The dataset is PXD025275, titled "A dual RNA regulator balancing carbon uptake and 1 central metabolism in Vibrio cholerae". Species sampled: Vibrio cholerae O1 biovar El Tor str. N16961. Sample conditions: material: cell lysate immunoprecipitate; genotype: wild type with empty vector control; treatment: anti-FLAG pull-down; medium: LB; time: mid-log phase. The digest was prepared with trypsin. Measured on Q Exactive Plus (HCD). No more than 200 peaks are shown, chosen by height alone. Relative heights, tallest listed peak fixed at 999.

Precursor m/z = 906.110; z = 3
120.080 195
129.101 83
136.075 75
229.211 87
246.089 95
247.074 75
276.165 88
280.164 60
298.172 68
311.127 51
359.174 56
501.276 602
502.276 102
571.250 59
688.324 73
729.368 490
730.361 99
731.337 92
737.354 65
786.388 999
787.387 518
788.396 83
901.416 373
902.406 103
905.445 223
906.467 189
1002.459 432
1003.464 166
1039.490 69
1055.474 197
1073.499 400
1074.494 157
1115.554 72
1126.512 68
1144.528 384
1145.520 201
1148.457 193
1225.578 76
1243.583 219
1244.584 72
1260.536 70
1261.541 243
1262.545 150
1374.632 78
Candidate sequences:
1) N[+0.9840]MITGAAQMDGGILVVAATDGPMPQTR	0.50
2) NMITGAAQ[+0.9840]MDGGILVVAATDGPMPQTR	0.35
3) something unlisted	0.15
The peaks do not settle the modification site.
Neutral mass: 2715.308 Da
Fragment assignments under the best match: y7 at 786.388; y4 at 501.276; y7 isotope at 787.387; y6 at 729.368; y9 at 1002.459; y10 at 1073.499; y11 at 1144.528; y8 at 901.416; b13 at 1261.541; b12 at 1148.457; y9 isotope at 1003.464; y10 isotope at 1074.494; b13 isotope at 1262.545; y4 isotope at 502.276; y2 at 276.165; y7 2nd isotope at 788.396; b14 at 1374.632; b2 at 247.074; b6-H2O at 571.250